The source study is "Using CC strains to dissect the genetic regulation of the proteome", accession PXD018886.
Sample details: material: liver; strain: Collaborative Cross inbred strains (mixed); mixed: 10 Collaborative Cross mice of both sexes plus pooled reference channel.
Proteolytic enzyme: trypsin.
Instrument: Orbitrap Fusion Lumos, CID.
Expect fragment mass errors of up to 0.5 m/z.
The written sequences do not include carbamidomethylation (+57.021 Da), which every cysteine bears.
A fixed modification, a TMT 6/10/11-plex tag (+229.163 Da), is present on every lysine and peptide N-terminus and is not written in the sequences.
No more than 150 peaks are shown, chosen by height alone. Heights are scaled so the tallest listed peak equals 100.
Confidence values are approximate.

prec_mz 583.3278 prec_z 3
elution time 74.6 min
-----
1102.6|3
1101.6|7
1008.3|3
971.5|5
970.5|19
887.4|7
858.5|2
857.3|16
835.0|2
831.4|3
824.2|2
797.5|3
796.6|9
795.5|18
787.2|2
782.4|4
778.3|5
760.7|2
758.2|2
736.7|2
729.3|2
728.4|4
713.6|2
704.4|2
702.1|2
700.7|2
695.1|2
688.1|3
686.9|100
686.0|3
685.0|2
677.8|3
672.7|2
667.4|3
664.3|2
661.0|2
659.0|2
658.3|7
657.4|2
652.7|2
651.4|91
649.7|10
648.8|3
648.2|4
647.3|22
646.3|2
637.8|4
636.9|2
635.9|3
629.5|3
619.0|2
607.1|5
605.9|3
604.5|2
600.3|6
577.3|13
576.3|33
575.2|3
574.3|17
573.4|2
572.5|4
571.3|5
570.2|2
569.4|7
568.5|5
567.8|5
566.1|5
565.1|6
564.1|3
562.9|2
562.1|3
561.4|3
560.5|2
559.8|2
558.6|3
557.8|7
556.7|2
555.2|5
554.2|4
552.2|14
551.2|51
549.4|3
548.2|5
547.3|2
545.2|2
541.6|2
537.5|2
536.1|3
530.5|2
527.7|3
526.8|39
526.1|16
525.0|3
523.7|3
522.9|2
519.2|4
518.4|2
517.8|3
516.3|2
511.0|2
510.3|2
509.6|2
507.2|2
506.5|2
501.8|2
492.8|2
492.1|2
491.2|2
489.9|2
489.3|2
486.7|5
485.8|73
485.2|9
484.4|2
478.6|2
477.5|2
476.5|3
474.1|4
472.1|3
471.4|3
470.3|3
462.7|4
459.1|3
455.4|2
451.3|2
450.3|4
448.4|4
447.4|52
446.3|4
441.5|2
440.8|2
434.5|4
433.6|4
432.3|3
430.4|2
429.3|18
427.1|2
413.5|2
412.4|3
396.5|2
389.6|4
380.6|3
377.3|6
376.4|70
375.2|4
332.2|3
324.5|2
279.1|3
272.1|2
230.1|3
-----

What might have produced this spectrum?
QEIQELMAEAK
Estimated confidence: 99%
Alternatives: none

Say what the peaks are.
376.4: y1, 377.3: y1 isotope, 429.3: b5^2+ or y2-18, 447.4: y2, 448.4: y2 isotope, 485.8: b6^2+, 551.2: b7^2+, 576.3: y3, 577.3: y3 isotope, 600.3: b3, 647.3: y4, 648.2: y4 isotope, 651.4: b9^2+, 686.9: b10^2+, 728.4: b4, 729.3: b4 isotope, 857.3: b5, 970.5: b6, 971.5: b6 isotope, 1101.6: b7, 1102.6: b7 isotope

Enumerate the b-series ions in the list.
b3, b4, b5, b6, b7, b9 and b10.

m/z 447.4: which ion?
The m/z 447.4 peak is y2, meaning the last 2 residues (AK), charge 1+.

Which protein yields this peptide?
BTB/POZ domain-containing adapter for CUL3-mediated RhoA degradation protein 2 (Tnfaip1, O70479), residues 99 to 109.

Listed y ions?
y1, y2, y3 and y4.